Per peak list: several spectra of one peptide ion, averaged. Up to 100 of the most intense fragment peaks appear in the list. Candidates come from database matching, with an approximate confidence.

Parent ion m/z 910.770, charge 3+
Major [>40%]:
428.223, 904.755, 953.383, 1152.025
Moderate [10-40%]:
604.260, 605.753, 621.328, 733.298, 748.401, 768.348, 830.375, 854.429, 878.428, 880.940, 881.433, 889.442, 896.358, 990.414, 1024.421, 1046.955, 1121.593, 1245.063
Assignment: QLWPILADHFGLEWAGYEGEENR (fairly confident)
Mods: none; Formula: C126H176N32O37; Calculated mass: 2729.2874 Da; Bonds covered: 10 of 22; Order taken from the database: Q1-L2, P4-I5, A7-E13, G19-R23
Explained peaks: 1152.025 y20 2+, 904.755 precursor-H2O 3+, 953.383 y8, 428.223 b3, 604.260 y5, 733.298 y6, 1245.063 y21 2+, 1024.421 y9, 830.375 y21 3+, 1046.955 y18 2+, 889.442 b15 2+, 990.414 y17 2+, 768.348 y20 3+, 621.328 b5-NH3, 896.358 y7, 605.753 y10 2+

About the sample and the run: Source species: Zea mays. Dissociation method: CID.